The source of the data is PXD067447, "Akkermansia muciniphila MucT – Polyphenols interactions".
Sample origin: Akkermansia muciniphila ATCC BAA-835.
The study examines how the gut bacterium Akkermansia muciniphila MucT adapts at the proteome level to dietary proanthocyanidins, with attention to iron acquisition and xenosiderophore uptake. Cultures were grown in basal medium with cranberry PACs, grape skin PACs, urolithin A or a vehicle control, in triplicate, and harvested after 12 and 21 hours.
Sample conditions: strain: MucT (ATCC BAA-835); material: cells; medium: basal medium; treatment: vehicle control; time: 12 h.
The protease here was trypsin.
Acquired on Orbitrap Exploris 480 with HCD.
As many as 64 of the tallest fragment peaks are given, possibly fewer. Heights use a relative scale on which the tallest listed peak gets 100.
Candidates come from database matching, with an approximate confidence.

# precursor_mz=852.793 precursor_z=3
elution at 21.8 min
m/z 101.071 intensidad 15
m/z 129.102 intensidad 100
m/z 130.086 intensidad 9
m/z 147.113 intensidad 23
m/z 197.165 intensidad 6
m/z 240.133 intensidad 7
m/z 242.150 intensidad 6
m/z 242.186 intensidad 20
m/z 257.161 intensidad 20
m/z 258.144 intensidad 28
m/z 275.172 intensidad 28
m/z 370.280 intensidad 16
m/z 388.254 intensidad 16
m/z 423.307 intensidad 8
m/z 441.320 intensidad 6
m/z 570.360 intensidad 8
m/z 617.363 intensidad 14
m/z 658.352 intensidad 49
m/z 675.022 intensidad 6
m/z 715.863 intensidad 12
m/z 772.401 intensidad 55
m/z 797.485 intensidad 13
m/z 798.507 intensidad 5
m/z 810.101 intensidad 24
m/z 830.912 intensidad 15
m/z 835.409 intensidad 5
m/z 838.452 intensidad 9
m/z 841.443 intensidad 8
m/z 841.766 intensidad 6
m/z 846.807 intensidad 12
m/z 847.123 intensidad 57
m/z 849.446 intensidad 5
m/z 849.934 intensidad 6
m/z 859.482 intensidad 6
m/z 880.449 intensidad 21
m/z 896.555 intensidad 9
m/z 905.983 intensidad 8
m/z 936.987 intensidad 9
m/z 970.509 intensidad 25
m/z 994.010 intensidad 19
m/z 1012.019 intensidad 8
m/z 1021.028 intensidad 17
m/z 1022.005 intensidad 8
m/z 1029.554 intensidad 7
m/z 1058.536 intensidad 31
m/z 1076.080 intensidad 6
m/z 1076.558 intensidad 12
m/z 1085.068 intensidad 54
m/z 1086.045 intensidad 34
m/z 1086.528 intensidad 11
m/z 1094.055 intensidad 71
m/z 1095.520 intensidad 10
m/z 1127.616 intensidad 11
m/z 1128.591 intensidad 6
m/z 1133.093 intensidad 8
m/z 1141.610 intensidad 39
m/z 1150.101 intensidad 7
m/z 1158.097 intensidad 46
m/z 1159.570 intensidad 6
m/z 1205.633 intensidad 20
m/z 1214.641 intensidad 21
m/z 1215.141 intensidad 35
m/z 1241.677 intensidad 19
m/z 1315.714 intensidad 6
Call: KLKAENIVTEDGQRDLETQIQK
P(correct): 0.99
Alternatives: none found
Molecular formula: C108H186N32O39
Monoisotopic mass: 2555.3555 Da
Explained intensity: 85%
Bonds covered: 17 of 21
Organism: Akkermansia muciniphila
Observed mass: 2555.357 Da
Peak assignments:
  129.102 y1-18
  1094.055 y19^2
  847.123 prec-17^3
  772.401 y20^3
  1085.068 b19^2
  658.352 y11^2
  1158.097 y20^2
  1141.610 b20^2
  1215.141 y21^2 iso1
  1058.536 y18^2
  258.144 y2-17
  275.172 y2
  970.509 b17^2
  810.101 y21^3
  147.113 y1
  1214.641 y21^2
  880.449 y15^2
  257.161 y2-18
  1205.633 b21^2
  242.186 b2
  994.010 y17^2
  1241.677 b11
  1021.028 b18^2
  388.254 y3
  370.280 b3
  101.071 imm Q
  830.912 y14^2
  617.363 y5
  797.485 b7
  1076.558 b19-17^2
  715.863 y12^2
  896.555 b8
  130.086 y1-17
  936.987 y16^2
  1133.093 b20-17^2
  1012.019 b18-18^2
  570.360 b5
  905.983 b16^2
  423.307 b4-18
  859.482 y7
  441.320 b4
  1315.714 y11
  242.150 int. QI
  849.446 b15^2